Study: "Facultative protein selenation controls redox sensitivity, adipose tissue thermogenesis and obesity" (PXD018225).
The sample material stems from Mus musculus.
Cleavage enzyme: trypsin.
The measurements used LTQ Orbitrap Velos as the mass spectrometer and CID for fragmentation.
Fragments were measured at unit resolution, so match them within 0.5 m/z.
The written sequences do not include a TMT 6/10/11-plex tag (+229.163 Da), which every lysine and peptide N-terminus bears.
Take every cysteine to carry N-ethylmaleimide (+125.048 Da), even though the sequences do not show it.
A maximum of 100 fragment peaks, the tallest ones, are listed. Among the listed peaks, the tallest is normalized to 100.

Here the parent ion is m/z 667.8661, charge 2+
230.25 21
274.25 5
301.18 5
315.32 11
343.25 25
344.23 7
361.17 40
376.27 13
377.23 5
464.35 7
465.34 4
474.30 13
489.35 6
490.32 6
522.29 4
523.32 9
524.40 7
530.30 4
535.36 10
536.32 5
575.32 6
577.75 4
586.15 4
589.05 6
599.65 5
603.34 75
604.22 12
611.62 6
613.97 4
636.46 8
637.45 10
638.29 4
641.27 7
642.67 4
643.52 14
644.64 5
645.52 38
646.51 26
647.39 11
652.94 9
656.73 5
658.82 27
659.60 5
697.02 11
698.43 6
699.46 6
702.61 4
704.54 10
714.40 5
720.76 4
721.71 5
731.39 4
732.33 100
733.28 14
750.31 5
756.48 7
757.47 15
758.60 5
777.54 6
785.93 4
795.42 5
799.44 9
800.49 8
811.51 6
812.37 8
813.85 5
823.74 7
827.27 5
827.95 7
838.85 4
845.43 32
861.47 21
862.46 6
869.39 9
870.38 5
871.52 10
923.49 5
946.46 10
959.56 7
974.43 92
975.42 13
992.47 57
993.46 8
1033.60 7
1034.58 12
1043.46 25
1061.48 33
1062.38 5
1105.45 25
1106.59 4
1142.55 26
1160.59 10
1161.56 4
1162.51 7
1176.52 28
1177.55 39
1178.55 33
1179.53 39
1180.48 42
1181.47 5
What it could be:
1. LMEELESVR, 0.99
Modified residues: only the fixed ones
Calculated mass: 1333.7114 Da
Mass error: +4.6 ppm
Explained intensity: 47%
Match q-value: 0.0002
Measured neutral mass: 1333.718 Da
Order not fixed by the main ion series: E4-L5
Explained peaks:
  274.25 y2
  315.32 a1
  343.25 b1
  361.17 y3
  474.30 b2
  490.32 y4
  575.32 a3
  603.34 y5 or b3
  658.82 precursor-H2O^2
  732.33 y6
  733.28 y6 iso1
  845.43 b5
  861.47 y7
  862.46 y7 iso1
  946.46 a6
  974.43 b6
  992.47 y8
  993.46 y8 iso1
  1043.46 b7-H2O
  1061.48 b7
  1062.38 b7 iso1
  1142.55 b8-H2O
  1160.59 b8
  1161.56 b8 iso1